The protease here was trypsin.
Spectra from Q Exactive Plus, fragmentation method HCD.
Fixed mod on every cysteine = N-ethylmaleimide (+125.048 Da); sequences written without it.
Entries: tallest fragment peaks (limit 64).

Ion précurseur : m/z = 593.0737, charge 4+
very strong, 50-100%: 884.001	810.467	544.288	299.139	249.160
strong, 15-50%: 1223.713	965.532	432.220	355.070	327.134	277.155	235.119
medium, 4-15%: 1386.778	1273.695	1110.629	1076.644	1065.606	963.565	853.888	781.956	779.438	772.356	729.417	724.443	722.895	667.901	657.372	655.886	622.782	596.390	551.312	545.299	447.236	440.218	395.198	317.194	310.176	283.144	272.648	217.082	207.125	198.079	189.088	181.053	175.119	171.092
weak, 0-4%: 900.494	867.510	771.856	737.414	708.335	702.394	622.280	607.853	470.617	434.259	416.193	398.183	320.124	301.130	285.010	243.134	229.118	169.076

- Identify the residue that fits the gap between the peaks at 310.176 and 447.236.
  Subtraction gives 137.060, which matches the residue mass of histidine (H) (137.059).

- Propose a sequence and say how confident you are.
  YLYYFGDILRPTPLLPHYK (confidence 99%)

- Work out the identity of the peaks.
  310.176 is y2 +YK; 447.236 is y3 +H; 544.288 is y4 +P; 272.648 is y4^2+; 657.372 is y5 +L; 867.510 is y7 +PL; 434.259 is y7^2+; 1065.606 is y9 +PT; 667.901 is y11^2+ +LR; 724.443 is y12^2+ +I; 781.956 is y13^2+ +D; 810.467 is y14^2+ +G; 884.001 is y15^2+ +F; 965.532 is y16^2+ +Y; 277.155 is b2 +YL; 440.218 is b3 +Y; 249.160 is a2; 207.125 is internal PH-28; 229.118 is internal DI; 235.119 is internal PH; 299.139 is internal YY-28; 301.130 is internal HY; 320.124 is internal FGD; 327.134 is internal YY; 398.183 is internal PHY

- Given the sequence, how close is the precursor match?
  Theory gives m/z 593.0728; the error is then +1.6 ppm.

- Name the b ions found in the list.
  b2 and b3.

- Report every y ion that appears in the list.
  y2, y3, y4, y5, y7, y9, y11, y12, y13, y14, y15 and y16.

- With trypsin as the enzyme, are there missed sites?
  Zero.